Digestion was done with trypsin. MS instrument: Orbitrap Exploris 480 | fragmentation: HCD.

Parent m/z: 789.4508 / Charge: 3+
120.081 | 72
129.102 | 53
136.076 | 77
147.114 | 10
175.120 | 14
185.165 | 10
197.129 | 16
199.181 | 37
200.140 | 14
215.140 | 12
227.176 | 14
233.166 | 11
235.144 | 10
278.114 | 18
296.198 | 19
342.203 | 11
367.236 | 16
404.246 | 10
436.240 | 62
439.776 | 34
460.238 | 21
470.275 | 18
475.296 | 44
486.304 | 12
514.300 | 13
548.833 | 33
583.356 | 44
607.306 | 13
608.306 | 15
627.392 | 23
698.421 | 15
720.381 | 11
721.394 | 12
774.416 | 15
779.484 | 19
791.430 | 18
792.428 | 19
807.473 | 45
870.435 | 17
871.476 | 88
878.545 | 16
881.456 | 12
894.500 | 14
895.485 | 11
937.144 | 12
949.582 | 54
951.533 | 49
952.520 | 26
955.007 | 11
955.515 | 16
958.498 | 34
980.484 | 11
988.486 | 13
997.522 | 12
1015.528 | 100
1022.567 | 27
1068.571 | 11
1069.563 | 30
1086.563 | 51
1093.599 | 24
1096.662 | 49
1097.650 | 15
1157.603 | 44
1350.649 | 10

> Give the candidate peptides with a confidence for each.
- AKQAAIPVVAFIAAGSPPM[Oxidation]ILER	0.99

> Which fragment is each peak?
120.081 → F immonium
175.120 → y1+
197.129 → internal PV
199.181 → internal IL-CO
200.140 → b2+
227.176 → internal IL
296.198 → internal PVV
367.236 → internal PVVA
436.240 → y7++
439.776 → b9++
470.275 → b5+
475.296 → b10++
514.300 → internal PVVAF
548.833 → b11++
583.356 → b6+
627.392 → internal PVVAFI
774.416 → y6+
779.484 → b8+
807.473 → y7-CH4SO+
871.476 → y7+
878.545 → b9+
949.582 → b10+
951.533 → y9-CH4SO+
958.498 → y8+
997.522 → y9-H2O+
1015.528 → y9+
1022.567 → y10-CH4SO+
1068.571 → y10-H2O+
1086.563 → y10+
1093.599 → y11-CH4SO+
1096.662 → b11+
1157.603 → y11+